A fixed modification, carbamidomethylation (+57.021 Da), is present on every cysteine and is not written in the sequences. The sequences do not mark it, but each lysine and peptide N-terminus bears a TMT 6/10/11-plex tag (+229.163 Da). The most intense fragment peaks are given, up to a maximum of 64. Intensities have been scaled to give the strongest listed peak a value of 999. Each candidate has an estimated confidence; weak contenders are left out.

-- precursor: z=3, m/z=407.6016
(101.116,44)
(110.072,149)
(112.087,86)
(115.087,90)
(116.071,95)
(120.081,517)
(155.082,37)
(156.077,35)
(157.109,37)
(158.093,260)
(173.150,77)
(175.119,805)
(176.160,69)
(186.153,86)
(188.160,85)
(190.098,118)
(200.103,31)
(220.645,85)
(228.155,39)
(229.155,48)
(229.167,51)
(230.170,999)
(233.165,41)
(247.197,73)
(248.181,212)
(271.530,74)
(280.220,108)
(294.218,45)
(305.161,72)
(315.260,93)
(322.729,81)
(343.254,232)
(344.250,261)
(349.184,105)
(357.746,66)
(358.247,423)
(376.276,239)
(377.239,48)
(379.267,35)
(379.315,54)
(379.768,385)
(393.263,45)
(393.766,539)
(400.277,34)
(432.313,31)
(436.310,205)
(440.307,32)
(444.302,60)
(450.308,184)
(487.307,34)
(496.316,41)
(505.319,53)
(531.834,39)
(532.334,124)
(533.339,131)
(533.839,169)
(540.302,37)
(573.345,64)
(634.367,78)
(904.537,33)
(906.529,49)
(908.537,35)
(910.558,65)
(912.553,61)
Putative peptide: KGAALFR
P(correct): 0.99
Elemental formula: C51[13C]8H99N13[15N]2O12 | Theoretical neutral mass: 1219.7807 Da | Mass error: +1.9 ppm | Cleavages seen: 6 of 6 | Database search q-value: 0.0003
Fragment ions:
- R-NH3 immonium, 112.09
- F immonium, 120.08
- y1-H2O, 157.11
- y1-NH3, 158.09
- y1, 175.12
- internal-GAA, 200.10
- intact tag, 230.17
- b1++, 294.22
- y2-NH3, 305.16
- b2++, 322.73
- b3++, 358.25
- b4++, 393.77
- b5++, 450.31
- y6, 634.37

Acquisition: organism=Emiliania huxleyi. The protease used was trypsin. Instrument: Q Exactive HF, HCD.